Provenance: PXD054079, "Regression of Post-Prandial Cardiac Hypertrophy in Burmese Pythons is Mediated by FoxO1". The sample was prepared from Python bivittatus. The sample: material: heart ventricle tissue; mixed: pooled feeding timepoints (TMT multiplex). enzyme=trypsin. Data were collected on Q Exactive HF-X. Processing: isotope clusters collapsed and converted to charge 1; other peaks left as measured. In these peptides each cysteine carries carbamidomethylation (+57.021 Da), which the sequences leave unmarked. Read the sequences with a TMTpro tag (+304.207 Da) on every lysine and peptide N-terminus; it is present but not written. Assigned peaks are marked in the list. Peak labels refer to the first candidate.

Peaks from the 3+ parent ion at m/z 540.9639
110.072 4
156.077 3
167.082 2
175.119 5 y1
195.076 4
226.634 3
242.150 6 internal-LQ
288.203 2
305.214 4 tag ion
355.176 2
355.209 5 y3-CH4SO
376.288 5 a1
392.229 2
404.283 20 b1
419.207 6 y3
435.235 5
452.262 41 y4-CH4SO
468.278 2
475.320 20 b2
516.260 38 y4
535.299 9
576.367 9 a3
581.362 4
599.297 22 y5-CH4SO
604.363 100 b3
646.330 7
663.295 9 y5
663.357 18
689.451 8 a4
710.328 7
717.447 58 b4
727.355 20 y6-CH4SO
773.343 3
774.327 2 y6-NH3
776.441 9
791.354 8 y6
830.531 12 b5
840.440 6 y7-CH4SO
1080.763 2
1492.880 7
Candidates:
1) VAEILQM[Oxidation]PPM[Oxidation]R (0.99)
Formula: C64[13C]7H122N16[15N]2O20S2 | Matched intensity: 81% | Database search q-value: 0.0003 | Source protein: NADH dehydrogenase [ubiquinone] flavoprotein 2, mitochondrial isoform X1 (LOC103066080, A0A9F2WDI3) | Species: Python bivittatus | Order taken from the database: P9-M10